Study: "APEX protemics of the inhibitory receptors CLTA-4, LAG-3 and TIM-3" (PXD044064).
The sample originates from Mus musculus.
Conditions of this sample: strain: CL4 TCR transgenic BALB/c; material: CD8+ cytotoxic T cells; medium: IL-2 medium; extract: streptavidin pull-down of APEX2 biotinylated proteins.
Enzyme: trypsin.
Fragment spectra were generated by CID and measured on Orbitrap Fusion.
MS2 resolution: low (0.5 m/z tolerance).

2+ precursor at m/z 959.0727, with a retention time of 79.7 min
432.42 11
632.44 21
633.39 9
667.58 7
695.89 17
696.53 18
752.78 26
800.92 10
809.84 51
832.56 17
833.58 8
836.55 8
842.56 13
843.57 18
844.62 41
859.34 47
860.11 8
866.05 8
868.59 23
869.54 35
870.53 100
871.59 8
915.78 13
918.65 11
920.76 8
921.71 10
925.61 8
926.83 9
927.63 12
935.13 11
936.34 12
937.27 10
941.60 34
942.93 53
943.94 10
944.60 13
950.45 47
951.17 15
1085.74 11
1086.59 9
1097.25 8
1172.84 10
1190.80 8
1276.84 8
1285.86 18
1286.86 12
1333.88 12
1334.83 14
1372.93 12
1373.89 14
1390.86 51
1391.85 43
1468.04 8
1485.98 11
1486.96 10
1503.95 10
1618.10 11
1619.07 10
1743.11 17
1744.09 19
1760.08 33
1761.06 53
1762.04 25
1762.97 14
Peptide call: SLVNLGGSK(tmt)SISISVAR, probability 99%
Modified residues: a TMT 6/10/11-plex tag on K9
Chemical formula: C80[13C]4H150N23[15N]O26
Calculated monoisotopic mass: 1916.1258 Da
Share of listed intensity explained: 45%
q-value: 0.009
Protein's organism: Homo sapiens
Neutral mass: 1916.131 Da
Order not shown by the fragments: S8-K9, S14-V15
Matched peaks: 432.42 (y4+) | 632.44 (y6+) | 633.39 (y6+ isotope) | 667.58 (y11++) | 695.89 (y12++) | 752.78 (y13++) | 809.84 (y14++) | 832.56 (y8+) | 833.58 (y8+ isotope) | 836.55 (b15++) | 859.34 (y15++) | 915.78 (y16++) | 950.45 (parent-H2O++) | 1085.74 (b9+) | 1172.84 (b10+) | 1276.84 (y10+) | 1285.86 (b11+) | 1286.86 (b11+ isotope) | 1333.88 (y11+) | 1372.93 (b12+) | 1373.89 (y12-NH3+) | 1390.86 (y12+) | 1391.85 (y12+ isotope) | 1485.98 (b13+) | 1503.95 (y13+) | 1618.10 (y14+) | 1619.07 (y14+ isotope) | 1743.11 (b16+) | 1744.09 (b16+ isotope)